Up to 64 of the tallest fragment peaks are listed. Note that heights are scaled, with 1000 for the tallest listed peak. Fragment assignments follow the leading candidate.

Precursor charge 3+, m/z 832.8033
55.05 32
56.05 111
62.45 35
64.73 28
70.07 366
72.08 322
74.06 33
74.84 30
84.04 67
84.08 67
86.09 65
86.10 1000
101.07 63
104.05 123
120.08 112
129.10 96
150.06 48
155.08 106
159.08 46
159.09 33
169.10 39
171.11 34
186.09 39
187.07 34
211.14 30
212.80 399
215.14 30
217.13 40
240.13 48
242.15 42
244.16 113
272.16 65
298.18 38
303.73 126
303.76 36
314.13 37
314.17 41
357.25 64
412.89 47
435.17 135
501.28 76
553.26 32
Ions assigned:
mz,ion
74.06,y1(2+)
244.16,y2
357.25,y3
159.08,b2
272.16,b3
129.10,y1-H2O
171.11,int AV
186.09,int NA
211.14,int LP
215.14,int LT
242.15,int LQ
314.17,int AEL
70.07,imm P
72.08,imm V
84.04,imm E-H2O
84.08,imm K-NH3
86.10,imm L/I
101.07,imm Q
Peptide candidates: {"SALQNAASVSALLLTTEAVVAELPK": "60%"}

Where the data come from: The sample under study is from Fructobacillus tropaeoli. Experimental condition: strain: CRL 2034; material: cell-free extract; medium: MRSf; time: 24 h growth; extract: size-exclusion chromatography selenium peak fraction, trypsin digest. The protease here was trypsin. Instrument used: Q Exactive HF. Fragmentation used: HCD.